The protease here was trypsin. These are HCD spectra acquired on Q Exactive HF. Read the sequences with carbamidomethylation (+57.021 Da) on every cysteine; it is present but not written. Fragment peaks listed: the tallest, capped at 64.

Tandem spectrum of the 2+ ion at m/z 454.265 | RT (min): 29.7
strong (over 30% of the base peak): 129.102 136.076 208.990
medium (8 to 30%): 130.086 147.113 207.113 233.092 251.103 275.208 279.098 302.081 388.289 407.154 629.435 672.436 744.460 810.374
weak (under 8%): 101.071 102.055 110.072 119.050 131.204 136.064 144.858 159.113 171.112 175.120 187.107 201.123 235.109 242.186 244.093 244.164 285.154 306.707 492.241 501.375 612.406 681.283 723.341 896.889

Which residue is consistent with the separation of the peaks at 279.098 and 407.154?
The gap comes to 128.056. The residue that fits is glutamine (Q), residue mass 128.059.

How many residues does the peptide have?
Residue count: 7.

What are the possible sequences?
YDQIIKK 99%

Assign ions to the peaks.
101.071 is immonium Q, 129.102 is y1-18, 130.086 is y1-17, 136.076 is immonium Y, 147.113 is y1, 242.186 is IK internal, 244.093 is DQ internal, 251.103 is a2, 275.208 is y2, 279.098 is b2, 306.707 is y5-17^2, 388.289 is y3, 407.154 is b3, 501.375 is y4, 612.406 is y5-17, 629.435 is y5, 744.460 is y6

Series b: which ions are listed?
b2 and b3.